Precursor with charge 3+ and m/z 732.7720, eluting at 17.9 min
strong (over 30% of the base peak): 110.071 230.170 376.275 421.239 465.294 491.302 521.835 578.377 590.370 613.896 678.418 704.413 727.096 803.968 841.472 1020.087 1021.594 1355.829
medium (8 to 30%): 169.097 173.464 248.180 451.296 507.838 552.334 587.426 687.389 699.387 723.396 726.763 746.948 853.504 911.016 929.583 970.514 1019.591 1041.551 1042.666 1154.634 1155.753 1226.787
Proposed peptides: {"[+229.1629]-K[+229.1629]VNEILAEHNVDK[+229.1629]": "99%"}
Chemical formula: C89[13C]12H169N22[15N]3O28
Cleavages seen: 10 of 12
Precursor neutral mass: 2195.294 Da
Order not shown by the fragments: V2-E4
Fragment assignments:
110.071	immonium H
230.170	tag ion
376.275	y1+
421.239	y5++
465.294	b4++
491.302	y2+
521.835	b5++
578.377	b6++
587.426	b1+
590.370	y3+
613.896	b7++
678.418	b8++
687.389	y4-NH3+
704.413	y4+
726.763	prec-H2O+++
727.096	prec-NH3+++
746.948	b9++
803.968	b10++
841.472	y5+
853.504	b11++
911.016	b12++
929.583	b4+
970.514	y6+
1041.551	y7+
1042.666	b5+
1154.634	y8+
1155.753	b6+
1226.787	b7+
1355.829	b8+

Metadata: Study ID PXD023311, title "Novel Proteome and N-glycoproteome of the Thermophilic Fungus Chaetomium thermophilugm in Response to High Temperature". The sample derives from Thermochaetoides thermophila. The sample: strain: CGMCC 3.17990; material: mycelium; medium: CCM medium; time: 3 days growth; temperature: 30, 50 and 55 °C mixed in one TMT set; fraction: 2. Enzymatic digestion was performed using trypsin. Fragment spectra were generated by HCD and measured on Q Exactive Plus.